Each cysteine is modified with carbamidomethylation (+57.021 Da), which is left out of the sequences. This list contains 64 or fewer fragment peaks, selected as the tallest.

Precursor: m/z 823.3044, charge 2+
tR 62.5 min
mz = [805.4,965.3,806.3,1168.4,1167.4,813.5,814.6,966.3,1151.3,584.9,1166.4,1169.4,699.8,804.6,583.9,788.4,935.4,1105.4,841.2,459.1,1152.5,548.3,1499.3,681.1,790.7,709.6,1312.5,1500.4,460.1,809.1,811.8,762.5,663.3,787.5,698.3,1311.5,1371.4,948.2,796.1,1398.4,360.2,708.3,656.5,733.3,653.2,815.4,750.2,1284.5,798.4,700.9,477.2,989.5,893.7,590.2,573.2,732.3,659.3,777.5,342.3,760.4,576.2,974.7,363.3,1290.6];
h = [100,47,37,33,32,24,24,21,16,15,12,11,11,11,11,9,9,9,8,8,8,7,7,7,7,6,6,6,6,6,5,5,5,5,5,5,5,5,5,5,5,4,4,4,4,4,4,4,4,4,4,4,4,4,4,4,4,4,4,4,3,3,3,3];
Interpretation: CSSCWCPCCLQK
Match confidence: 99%
Modifications: only the fixed ones
Molecular formula: C64H100N20O21S5
Cleavages seen: 9 of 11
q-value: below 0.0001
Neutral mass: 1644.594 Da
Stretches of unproven order: C1-S2, C9-L10
Ion assignments:
| m/z | ion |
|---|---|
| 548.3 | y4 |
| 708.3 | y5 |
| 805.4 | y6 |
| 965.3 | y7 |
| 1151.3 | y8 |
| 576.2 | y8++ |
| 1311.5 | y9 |
| 1398.4 | y10 |
| 699.8 | y10++ |
| 681.1 | b5 |
| 841.2 | b6 |
| 1371.4 | b10 |
| 1499.3 | b11 |
| 788.4 | y6-NH3 |
| 477.2 | b4-H2O |
| 663.3 | b5-H2O |
| 653.2 | a5 |
| 806.3 | y6 M+1 |
| 966.3 | y7 M+1 |
| 1152.5 | y8 M+1 |
| 1500.4 | b11 M+1 |

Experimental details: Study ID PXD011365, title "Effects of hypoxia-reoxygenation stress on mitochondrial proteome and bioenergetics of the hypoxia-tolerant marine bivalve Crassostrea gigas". This one is from Magallana gigas. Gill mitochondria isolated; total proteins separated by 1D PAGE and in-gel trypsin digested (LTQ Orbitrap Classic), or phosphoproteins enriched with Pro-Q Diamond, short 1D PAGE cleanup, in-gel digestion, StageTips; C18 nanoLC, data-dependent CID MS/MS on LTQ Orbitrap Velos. Recorded for this sample: material: gill mitochondria; extract: phosphoprotein-enriched mitochondrial proteins. Peptides were produced with trypsin as the protease. Method used for fragmentation: CID. Fragment tolerance: 0.5 m/z.